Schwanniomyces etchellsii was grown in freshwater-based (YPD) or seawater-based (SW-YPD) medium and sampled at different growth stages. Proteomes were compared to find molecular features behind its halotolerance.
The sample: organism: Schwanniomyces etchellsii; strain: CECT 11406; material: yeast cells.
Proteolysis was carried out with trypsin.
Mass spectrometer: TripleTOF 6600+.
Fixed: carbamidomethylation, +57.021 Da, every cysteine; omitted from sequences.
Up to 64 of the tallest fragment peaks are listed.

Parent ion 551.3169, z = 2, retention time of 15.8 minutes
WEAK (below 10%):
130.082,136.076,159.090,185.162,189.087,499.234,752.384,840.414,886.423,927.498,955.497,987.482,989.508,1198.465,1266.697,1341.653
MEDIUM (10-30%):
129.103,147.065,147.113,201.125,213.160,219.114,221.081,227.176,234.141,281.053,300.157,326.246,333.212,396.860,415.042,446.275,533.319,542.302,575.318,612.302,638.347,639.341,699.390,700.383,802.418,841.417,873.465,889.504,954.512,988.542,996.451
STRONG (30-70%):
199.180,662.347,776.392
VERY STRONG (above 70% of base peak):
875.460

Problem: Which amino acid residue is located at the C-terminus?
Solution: Arginine (R)

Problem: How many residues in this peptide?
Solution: A total of 10 residues.

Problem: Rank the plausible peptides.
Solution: LLVNSEASLR (confidence 0.99)

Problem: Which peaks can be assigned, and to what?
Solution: 199.180 = a2 | 201.125 = int(SL) | 213.160 = int(LV) | 227.176 = b2 | 326.246 = b3 | 446.275 = y4 | 575.318 = y5 | 638.347 = b6-H2O | 639.341 = b6-NH3 | 662.347 = y6 | 776.392 = y7 | 875.460 = y8 | 988.542 = y9

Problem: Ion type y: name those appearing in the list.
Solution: y4, y5, y6, y7, y8 and y9.

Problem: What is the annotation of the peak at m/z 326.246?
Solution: The peak at m/z 326.246 is assigned to b3, which represents the first 3 residues (LLV), charge 1+.

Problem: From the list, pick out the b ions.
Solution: b2 and b3.

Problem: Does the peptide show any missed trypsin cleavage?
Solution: No, none.